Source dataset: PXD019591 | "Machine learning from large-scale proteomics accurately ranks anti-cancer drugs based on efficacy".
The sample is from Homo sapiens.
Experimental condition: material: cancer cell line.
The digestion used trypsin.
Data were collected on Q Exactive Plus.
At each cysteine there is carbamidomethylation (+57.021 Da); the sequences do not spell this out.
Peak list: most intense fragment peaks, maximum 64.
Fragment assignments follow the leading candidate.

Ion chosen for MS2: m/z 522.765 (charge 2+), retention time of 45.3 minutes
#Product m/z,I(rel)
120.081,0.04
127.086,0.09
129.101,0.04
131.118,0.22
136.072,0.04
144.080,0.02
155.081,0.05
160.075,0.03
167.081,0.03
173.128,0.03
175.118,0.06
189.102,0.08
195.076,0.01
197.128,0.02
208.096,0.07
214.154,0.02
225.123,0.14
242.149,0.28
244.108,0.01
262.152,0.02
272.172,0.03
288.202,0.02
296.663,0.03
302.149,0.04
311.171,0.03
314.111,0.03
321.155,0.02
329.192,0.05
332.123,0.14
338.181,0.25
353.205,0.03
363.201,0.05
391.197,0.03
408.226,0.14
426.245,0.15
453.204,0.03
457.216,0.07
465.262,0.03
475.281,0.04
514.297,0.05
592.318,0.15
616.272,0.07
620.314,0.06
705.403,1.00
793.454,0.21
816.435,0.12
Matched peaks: 175.118 is y1 +R | 272.172 is y2 +P | 329.192 is y3 +G | 426.245 is y4 +P | 262.152 is y5^2 +P | 242.149 is b2 +LQ | 592.318 is y6-98 | 296.663 is y6-98^2 | 705.403 is y7-98 | 353.205 is y7-98^2 | 457.216 is y8-18^2 | 225.123 is b2-17 | 214.154 is a2 | 127.086 is int(PG-28) | 155.081 is int(PG)
Peptide call: LQLS(+79.97)PPGPR, probability 99%
Modifications: phosphorylation on S4 | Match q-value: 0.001 | Observed mass: 1043.515 Da | Termini: one end was not made by the enzyme | Order taken from the database: L1-Q2, L3-S4